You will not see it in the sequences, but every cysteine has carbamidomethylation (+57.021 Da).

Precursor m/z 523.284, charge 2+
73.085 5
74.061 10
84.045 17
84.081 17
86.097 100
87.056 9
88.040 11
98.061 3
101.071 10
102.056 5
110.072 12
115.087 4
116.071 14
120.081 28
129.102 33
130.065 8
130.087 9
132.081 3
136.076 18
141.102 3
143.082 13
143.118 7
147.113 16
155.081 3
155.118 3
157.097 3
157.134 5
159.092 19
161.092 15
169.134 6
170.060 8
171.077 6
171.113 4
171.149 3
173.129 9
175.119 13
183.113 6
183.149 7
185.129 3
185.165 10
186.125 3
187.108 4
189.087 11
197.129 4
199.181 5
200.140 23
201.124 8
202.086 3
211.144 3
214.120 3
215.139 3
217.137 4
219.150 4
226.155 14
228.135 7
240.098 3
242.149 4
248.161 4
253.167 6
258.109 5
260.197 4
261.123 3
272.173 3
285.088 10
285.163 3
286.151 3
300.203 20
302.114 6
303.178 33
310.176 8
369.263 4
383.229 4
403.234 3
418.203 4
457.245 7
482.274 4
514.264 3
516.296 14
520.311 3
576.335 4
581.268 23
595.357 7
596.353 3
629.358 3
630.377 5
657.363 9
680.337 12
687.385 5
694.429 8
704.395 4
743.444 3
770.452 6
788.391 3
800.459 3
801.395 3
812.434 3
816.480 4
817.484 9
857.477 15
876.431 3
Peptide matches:
* STSLSLFYK (secure)
Chemical formula: C49H76N10O15
Calculated monoisotopic mass: 1044.5492 Da
Intensity explained: 36%
Organism: Homo sapiens
Neutral mass: 1044.553 Da
Residues whose order the peaks leave open: S1-T2, S5-L6
Marked peaks:
  74.061 Imm-T
  84.081 Imm-K-NH3
  86.097 Imm-L/I
  120.081 Imm-F
  129.102 y1-H2O
  130.087 y1-NH3
  136.076 Imm-Y
  147.113 y1
  161.092 a2
  171.077 b2-H2O
  189.087 b2
  258.109 b3-H2O
  310.176 y2
  457.245 y3
  657.363 y5
  770.452 y6
  857.477 y7

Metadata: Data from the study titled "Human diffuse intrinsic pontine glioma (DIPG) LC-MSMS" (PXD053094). The sample was sourced from Homo sapiens. Sample conditions: material: anti-Flag immunoprecipitate from whole-cell lysate; extract: Flag affinity pull-down, SDS-PAGE gel bands. Protein cleavage by trypsin. The peptide ions were fragmented by HCD; the mass spectrometer was Q Exactive HF.